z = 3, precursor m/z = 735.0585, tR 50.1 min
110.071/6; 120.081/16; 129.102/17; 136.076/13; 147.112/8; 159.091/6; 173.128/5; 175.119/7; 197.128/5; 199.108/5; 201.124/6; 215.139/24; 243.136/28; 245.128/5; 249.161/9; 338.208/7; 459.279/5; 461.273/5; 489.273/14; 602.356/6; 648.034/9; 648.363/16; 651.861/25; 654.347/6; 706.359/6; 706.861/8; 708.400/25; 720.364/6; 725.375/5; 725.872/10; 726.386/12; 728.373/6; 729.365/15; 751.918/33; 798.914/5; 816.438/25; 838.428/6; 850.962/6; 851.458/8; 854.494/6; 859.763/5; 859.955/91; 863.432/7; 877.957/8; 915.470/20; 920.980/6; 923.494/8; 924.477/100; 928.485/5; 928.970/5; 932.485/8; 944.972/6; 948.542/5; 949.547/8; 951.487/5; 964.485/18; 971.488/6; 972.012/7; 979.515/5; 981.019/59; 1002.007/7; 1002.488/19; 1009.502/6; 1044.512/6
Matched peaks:
mz,ion
175.119,y_1
459.279,y_3
651.861,y_11++
708.400,y_12++
751.918,y_13++
816.438,y_14++
859.955,y_15++
924.477,y_16++
981.019,y_17++
654.347,y_17+++
243.136,b_2
915.470,y_16-H2O++
972.012,y_17-H2O++
338.208,b_3-H2O
215.139,a_2
173.128,int SL-CO
201.124,int SL
Candidate peptides: {"ELIESESLSSLTNILDRQR": "firm"}
PTMs: none | Molecular formula: C92H159N27O35 | Theoretical neutral mass: 2202.1492 Da | Precursor error: +2.0 ppm | Matched intensity: 56% | Order not shown by the fragments: E1-L2, S9-D16, R17-Q18

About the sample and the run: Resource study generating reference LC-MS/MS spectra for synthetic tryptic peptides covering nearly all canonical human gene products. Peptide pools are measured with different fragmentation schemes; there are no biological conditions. The sample: run type: standard. Ions fragmented via HCD. Source: synthetic peptides.